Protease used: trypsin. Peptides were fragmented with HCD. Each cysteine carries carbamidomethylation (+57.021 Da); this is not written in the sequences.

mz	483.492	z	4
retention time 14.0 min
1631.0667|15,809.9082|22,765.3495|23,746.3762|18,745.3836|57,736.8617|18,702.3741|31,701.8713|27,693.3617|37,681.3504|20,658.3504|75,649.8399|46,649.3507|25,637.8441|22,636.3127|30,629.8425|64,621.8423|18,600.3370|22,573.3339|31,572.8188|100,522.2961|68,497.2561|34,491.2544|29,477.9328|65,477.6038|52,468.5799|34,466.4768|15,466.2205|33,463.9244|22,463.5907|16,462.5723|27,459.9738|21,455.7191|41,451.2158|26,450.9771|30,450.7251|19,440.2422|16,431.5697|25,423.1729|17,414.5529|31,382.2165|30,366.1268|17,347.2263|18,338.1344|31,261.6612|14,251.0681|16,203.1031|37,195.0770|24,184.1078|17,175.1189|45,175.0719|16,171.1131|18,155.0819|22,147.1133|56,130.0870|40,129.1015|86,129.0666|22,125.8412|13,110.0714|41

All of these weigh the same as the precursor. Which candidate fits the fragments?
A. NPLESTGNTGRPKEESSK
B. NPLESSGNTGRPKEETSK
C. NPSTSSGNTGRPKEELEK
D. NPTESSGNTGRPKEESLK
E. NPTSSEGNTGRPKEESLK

The answer is D.

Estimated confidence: 99%
Peak annotations: 129.1015 y1-H2O; 130.0870 y1-NH3; 147.1133 y1; 175.0719 SS internal; 184.1078 a2; 195.0770 b2-NH3; 347.2263 y3; 382.2165 y10^3+; 497.2561 y14^3+; 522.2961 y9^2+; 572.8188 y10^2+; 629.8425 y11^2+; 649.3507 y12-H2O^2+; 649.8399 y12-NH3^2+; 658.3504 y12^2+; 693.3617 y13-NH3^2+; 701.8713 y13^2+; 702.3741 y13^2+ 13C; 736.8617 y14-NH3^2+; 745.3836 y14^2+; 809.9082 y15^2+